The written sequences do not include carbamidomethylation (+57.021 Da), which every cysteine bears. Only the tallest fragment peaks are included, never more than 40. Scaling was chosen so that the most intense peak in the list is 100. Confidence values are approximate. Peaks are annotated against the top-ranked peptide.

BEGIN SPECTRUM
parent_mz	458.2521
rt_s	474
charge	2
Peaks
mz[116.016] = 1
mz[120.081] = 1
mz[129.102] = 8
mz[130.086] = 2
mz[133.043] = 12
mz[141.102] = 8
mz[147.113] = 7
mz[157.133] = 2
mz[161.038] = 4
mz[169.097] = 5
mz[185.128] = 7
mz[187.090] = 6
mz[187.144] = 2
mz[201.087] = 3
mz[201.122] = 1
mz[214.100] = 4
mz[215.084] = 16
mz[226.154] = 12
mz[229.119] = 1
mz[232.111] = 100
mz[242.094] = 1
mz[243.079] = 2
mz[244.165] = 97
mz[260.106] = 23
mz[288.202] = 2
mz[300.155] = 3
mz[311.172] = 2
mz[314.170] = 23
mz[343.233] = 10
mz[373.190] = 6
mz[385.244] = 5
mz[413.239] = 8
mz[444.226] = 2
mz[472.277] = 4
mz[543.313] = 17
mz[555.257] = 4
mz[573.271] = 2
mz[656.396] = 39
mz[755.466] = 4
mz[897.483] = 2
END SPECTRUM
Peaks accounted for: y_1-18 = 129.102; y_1-17 = 130.086; a_1 = 133.043; y_1 = 147.113; int LA-28 = 157.133; int LA = 185.128; int AE = 201.087; int EV-28 = 201.122; y_2-18 = 226.154; int EV = 229.119; a_2 = 232.111; b_2-18 = 242.094; y_2 = 244.165; b_2 = 260.106; int AEV = 300.155; int LAE = 314.170; y_3 = 343.233; b_3 = 373.190; int VLAE = 413.239; b_4 = 444.226; y_4 = 472.277; y_5 = 543.313; b_5-18 = 555.257; b_5 = 573.271; y_6 = 656.396; y_7 = 755.466
Peptide candidates:
- CVLAEVPK [99%]
Calculated monoisotopic mass: 914.4895 Da | Error: +0.1 ppm | Bond coverage: 7 of 7 | Residues whose order the peaks leave open: none

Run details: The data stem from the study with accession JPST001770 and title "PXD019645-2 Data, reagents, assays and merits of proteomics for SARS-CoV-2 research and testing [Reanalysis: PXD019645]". Digestion protease: trypsin. Spectra were acquired on Orbitrap Fusion Lumos.